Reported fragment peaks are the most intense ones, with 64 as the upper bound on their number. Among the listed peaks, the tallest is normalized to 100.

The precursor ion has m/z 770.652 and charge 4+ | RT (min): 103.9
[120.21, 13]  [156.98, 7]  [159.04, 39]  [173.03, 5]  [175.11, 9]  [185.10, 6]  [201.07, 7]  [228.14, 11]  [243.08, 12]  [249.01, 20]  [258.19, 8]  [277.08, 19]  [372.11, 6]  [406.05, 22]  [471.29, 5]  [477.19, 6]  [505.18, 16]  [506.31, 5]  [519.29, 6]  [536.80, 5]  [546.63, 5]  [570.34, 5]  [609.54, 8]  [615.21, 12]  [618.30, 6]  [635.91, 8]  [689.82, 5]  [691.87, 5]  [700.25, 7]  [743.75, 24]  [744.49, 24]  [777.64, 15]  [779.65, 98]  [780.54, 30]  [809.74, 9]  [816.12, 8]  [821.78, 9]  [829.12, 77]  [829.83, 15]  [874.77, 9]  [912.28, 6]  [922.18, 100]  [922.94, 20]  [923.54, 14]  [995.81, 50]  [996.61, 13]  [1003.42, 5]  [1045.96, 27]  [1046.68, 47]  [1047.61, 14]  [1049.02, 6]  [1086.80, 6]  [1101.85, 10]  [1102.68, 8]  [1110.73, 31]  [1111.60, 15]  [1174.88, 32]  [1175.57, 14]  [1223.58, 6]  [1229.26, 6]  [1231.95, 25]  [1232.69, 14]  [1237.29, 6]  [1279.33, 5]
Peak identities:
y1: 175.11
y10++: 635.91
y12++: 743.75
y13++: 779.65
y14++: 829.12
y15++: 922.18
y15+++: 615.21
y16++: 995.81
y17++: 1045.96
y18++: 1110.73
y19++: 1174.88
y20++: 1231.95
y20+++: 821.78
b2: 277.08
b3: 406.05
b4: 505.18
b5: 618.30
y1-H2O: 156.98
y21-H2O++: 1279.33
a2: 249.01
a4: 477.19
imm. W: 159.04
b4 M+1: 506.31
Hits:
1. FEEVINQETFWVASEILRETNQLKR (prob. 99%)
Modified residues: none
Calculated mass: 3078.5774 Da
Share of listed intensity explained: 59%
Bonds covered: 14 of 24
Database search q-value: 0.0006
From protein: Rap guanine nucleotide exchange factor 2 (Rapgef2, Q8CHG7)
Protein positions: 760-784
Protein's organism: Mus musculus

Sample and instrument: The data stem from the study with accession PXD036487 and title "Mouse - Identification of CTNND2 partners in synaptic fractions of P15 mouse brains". In terms of species, the sample is from Mus musculus. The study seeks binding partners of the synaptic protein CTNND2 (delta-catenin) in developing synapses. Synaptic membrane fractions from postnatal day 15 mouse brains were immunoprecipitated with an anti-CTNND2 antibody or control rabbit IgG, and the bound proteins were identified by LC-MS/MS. Sample conditions: strain: Swiss; material: brain synaptic membrane fraction; time: postnatal day 15. The protein sample was treated with trypsin for digestion. Instrument and fragmentation method: Orbitrap Fusion, HCD. Fragment m/z values are accurate only to about 0.5.